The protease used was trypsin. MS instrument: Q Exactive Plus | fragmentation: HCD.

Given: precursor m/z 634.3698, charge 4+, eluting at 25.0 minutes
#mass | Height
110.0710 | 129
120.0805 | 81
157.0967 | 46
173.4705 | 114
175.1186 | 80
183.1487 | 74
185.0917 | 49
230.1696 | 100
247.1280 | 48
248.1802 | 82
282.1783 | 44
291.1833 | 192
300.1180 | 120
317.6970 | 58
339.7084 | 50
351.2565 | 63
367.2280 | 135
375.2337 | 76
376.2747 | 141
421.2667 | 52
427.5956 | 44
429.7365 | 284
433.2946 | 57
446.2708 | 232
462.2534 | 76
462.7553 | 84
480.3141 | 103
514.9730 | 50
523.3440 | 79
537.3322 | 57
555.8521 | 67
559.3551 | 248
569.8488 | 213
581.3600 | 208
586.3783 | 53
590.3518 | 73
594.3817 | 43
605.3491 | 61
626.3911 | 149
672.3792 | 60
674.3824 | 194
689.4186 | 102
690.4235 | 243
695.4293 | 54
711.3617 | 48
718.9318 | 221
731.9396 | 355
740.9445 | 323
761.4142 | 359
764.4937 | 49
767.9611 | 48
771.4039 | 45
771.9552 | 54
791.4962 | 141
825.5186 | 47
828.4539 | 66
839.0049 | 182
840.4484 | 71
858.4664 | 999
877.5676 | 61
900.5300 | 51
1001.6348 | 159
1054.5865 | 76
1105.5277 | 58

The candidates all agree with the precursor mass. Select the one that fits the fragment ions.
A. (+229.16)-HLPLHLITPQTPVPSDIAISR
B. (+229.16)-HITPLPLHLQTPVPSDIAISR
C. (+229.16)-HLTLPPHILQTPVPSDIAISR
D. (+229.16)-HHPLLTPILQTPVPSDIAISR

B, that is, (+229.16)-HITPLPLHLQTPVPSDIAISR.

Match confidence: almost certain, 99%
Matched peaks:
110.0710: immonium H
157.0967: int PS-CO
175.1186: y1
185.0917: int PS
230.1696: whole tag
282.1783: b3-H2O^2
291.1833: b3^2
300.1180: int PSD
339.7084: b4^2
367.2280: b1
375.2337: y3
429.7365: y8^2
446.2708: y4
480.3141: b2
559.3551: y5
569.8488: b8^2
581.3600: b3
626.3911: b9^2
674.3824: y6
690.4235: b10^2
731.9396: b11-H2O^2
740.9445: b11^2
761.4142: y7
791.4962: b5
839.0049: b13^2
840.4484: y8-H2O
858.4664: y8
1001.6348: b7
1054.5865: y10